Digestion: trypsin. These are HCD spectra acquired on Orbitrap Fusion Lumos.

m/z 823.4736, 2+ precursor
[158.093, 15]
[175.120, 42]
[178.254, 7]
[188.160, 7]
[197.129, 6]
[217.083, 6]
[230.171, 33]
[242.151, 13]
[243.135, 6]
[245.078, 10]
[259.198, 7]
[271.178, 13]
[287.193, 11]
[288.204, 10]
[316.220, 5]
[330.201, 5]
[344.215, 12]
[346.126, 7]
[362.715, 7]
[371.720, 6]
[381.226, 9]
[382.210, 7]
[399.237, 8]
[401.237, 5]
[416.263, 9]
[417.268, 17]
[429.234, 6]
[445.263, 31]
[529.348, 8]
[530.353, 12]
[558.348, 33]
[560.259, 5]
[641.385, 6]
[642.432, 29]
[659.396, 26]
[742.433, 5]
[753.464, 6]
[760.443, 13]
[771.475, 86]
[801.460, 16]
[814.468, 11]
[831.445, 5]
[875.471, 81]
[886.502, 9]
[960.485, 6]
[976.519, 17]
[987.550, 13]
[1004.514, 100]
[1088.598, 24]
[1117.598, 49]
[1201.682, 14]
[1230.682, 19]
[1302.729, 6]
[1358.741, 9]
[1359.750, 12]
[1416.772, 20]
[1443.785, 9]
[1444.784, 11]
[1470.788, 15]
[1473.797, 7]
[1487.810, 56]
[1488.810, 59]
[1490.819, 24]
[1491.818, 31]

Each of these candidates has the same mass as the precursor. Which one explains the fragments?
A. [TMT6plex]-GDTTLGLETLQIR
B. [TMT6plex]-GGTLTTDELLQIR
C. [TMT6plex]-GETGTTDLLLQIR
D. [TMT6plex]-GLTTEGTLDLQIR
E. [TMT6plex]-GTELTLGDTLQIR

[TMT6plex]-GGTLTTDELLQIR, choice B.

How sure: 0.99
Identified fragments:
158.093 → y(1)-NH3
175.120 → y(1)
217.083 → internal-TD
230.171 → tag ion
242.151 → internal-LQ
243.135 → internal-EL
245.078 → internal-DE
259.198 → a(1)
271.178 → y(2)-NH3
287.193 → b(1)
288.204 → y(2)
316.220 → a(2)
344.215 → b(2)
346.126 → internal-TDE
399.237 → y(3)-NH3
416.263 → y(3)
417.268 → a(3)
445.263 → b(3)
529.348 → y(4)
530.353 → a(4)
558.348 → b(4)
641.385 → b(5)-H2O
642.432 → y(5)
659.396 → b(5)
742.433 → b(6)-H2O
753.464 → y(6)-H2O
760.443 → b(6)
771.475 → y(6)
814.468 → precursor-H2O++
875.471 → b(7)
886.502 → y(7)
976.519 → a(8)
987.550 → y(8)
1004.514 → b(8)
1088.598 → y(9)
1117.598 → b(9)
1201.682 → y(10)
1230.682 → b(10)
1302.729 → y(11)
1358.741 → b(11)
1359.750 → y(12)